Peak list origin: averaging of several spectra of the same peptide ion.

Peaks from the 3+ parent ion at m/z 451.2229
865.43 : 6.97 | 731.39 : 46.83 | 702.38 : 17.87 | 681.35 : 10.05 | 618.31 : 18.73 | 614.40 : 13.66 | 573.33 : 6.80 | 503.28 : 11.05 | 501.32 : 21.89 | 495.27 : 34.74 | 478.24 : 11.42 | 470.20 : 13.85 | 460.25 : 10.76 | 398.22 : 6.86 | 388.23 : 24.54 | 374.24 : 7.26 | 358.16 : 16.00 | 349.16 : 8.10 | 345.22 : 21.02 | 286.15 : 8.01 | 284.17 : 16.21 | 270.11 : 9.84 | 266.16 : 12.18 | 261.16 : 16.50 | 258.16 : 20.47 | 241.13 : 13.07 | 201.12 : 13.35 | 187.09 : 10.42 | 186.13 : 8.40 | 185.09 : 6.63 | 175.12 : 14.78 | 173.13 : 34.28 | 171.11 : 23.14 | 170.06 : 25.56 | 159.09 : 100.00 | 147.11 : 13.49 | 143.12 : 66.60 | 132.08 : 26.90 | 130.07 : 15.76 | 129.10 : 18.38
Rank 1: WVSNPSWPNHK [0.99]
Mods: none | Calculated mass: 1350.6469 Da | Source protein: Aspartate aminotransferase (aspC, P00509) | Location: 124-134 | Taxon: Escherichia coli | Order not fixed by the main ion series: W1-V2, S3-N4, P5-S6
Interpreted peaks:
* 147.11 = y(1)
* 284.17 = y(2)
* 398.22 = y(3)
* 495.27 = y(4)
* 681.35 = y(5)
* 865.43 = y(7)
* 286.15 = b(2)
* 129.10 = y(1)-H2O
* 266.16 = y(2)-H2O
* 478.24 = y(4)-NH3
* 470.20 = b(4)-NH3
* 258.16 = a(2)
* 349.16 = PNH internal
* 159.09 = immonium W

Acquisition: Material from Escherichia coli was analysed. The fragmentation method was HCD.